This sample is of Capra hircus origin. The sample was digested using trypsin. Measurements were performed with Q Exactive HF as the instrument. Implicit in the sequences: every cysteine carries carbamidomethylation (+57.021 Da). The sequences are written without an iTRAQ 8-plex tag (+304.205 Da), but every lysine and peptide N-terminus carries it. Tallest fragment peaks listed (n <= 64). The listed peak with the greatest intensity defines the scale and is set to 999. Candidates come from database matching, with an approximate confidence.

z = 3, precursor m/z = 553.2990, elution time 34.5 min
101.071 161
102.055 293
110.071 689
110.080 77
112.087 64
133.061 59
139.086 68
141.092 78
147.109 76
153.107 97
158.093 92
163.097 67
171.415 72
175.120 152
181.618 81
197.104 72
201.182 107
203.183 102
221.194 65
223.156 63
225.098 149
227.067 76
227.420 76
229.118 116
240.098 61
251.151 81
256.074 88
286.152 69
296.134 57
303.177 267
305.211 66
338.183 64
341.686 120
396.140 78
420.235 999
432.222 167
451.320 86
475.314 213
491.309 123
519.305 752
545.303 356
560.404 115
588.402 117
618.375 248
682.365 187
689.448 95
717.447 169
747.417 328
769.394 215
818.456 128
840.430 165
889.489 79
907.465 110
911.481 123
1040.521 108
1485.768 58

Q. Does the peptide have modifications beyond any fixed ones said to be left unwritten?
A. No.

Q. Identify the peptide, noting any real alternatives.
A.
1) DVVEAASHIEQR - 99%

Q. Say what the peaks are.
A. 101.071 -> Q immonium; 102.055 -> E immonium; 110.071 -> H immonium; 112.087 -> R-NH3 immonium; 158.093 -> y1-NH3; 175.120 -> y1; 197.104 -> internal SH-CO; 223.156 -> internal HI-CO; 225.098 -> internal SH; 229.118 -> internal VE; 251.151 -> internal HI; 286.152 -> y2-NH3; 296.134 -> internal ASH; 303.177 -> y2; 305.211 -> intact tag; 338.183 -> internal SHI; 341.686 -> y5++; 420.235 -> b1; 432.222 -> y3; 491.309 -> a2; 519.305 -> b2; 545.303 -> y4; 618.375 -> b3; 682.365 -> y5; 747.417 -> b4; 769.394 -> y6; 818.456 -> b5; 840.430 -> y7; 889.489 -> b6; 911.481 -> y8; 1040.521 -> y9

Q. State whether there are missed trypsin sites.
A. Zero missed sites.

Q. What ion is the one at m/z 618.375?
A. The peak at m/z 618.375 is assigned to b3, which represents the first 3 residues (DVV), charge 1+.

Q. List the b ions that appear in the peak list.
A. b1, b2, b3, b4, b5 and b6.